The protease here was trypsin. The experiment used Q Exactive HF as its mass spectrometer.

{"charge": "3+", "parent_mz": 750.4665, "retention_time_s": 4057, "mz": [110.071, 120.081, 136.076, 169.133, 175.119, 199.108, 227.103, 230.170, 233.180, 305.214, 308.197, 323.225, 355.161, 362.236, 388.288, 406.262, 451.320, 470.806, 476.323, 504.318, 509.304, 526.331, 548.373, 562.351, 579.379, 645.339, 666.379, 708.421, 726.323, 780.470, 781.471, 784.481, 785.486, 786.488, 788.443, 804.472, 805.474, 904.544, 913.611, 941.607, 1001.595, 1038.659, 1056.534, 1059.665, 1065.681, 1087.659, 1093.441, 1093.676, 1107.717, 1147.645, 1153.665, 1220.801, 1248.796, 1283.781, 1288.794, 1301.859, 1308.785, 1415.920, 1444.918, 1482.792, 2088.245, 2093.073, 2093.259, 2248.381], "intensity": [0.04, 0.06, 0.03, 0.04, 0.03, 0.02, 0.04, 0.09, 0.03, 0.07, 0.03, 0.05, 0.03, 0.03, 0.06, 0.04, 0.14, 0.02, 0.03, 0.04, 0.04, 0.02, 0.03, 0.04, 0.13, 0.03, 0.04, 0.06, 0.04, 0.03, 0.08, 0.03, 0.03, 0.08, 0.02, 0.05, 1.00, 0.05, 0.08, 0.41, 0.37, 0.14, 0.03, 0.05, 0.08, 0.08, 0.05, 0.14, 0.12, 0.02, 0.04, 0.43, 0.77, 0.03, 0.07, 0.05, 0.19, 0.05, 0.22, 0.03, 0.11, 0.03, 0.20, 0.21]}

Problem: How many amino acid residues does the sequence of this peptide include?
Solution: The peptide is 12 residues long.

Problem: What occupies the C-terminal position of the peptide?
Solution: Lysine, written K.

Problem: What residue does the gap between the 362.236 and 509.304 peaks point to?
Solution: The peaks are 147.068 apart, matching phenylalanine (F) with residue mass 147.068.

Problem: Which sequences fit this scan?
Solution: [TMTpro]-GFK[TMTpro]PPIPVPEQK[TMTpro]
Reliability: confident
Competing matches: none found

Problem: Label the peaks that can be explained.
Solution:
mz,ion
805.47,y4
1248.80,b6
1220.80,a6
941.61,b3
1001.60,y6
1444.92,b8
1308.79,y9
451.32,y1
1038.66,b4
579.38,y2
913.61,a3
305.21,tag ion
708.42,y3
120.08,imm F
904.54,y5
509.30,b2
562.35,y2-NH3
504.32,internal PPIPV
227.10,internal PE
362.24,b1
308.20,internal PPI
355.16,internal PEQ
199.11,internal PE-CO
788.44,y4-NH3

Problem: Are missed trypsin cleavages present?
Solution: No.

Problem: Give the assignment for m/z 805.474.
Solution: m/z 805.474 is due to y4, that is, the last 4 residues (PEQK), charge 1+.

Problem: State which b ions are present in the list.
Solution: b1, b2, b3, b4, b6 and b8.

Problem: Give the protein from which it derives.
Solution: RCG40012, isoform CRA_a (Pgm2l1, A6I6M0), residues 281 to 292; number of other genes with the same peptide: 1.